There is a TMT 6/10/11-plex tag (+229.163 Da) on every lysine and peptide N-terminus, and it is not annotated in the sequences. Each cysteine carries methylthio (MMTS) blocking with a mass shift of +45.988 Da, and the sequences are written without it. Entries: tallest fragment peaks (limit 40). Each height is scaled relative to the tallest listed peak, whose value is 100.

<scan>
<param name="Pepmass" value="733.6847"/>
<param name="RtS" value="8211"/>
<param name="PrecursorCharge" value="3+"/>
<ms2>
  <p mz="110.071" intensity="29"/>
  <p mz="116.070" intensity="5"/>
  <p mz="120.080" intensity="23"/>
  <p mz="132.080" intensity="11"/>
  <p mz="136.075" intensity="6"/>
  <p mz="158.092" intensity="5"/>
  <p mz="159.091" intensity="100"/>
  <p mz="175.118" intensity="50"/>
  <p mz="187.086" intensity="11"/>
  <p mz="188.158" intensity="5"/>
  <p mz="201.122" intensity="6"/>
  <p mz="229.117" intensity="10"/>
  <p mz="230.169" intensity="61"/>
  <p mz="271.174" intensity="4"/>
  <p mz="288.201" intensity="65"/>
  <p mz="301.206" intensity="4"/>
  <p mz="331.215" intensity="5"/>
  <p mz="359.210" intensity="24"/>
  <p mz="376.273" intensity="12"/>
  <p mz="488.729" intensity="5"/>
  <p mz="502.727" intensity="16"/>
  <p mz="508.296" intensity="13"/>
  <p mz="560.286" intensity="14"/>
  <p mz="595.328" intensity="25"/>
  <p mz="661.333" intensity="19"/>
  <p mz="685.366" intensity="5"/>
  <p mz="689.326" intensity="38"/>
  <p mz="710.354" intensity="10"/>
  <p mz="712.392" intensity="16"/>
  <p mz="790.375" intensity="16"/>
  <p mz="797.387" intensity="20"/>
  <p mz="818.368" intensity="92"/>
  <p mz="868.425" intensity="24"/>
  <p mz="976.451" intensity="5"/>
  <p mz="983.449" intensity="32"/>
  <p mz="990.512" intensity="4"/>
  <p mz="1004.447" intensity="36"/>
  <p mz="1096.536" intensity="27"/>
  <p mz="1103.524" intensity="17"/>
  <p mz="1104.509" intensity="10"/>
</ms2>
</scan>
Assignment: ESGGEEWVLDASDSPVHR, confident
Mods: only the fixed ones
Calculated monoisotopic mass: 2198.0443 Da
Explained intensity: 77%
Bonds covered: 13 of 17
Observed mass: 2198.032 Da
Fragment assignments:
175.12 → y1
508.30 → y4
595.33 → y5
710.35 → y6
797.39 → y7
868.43 → y8
983.45 → y9
1096.54 → y10
359.21 → b1
560.29 → b4
689.33 → b5
818.37 → b6
1004.45 → b7
1103.52 → b8
158.09 → y1-17
331.22 → a1
661.33 → a5
790.38 → a6
976.45 → a7
201.12 → internal-LD-28
229.12 → internal-LD
110.07 → imm. H
159.09 → imm. W
230.17 → intact tag

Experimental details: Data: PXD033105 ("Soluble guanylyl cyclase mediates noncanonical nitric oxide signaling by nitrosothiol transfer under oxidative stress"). The study's record names Mus musculus and Rattus norvegicus. Proteins were proteolysed with trypsin. MS instrument: Q Exactive HF.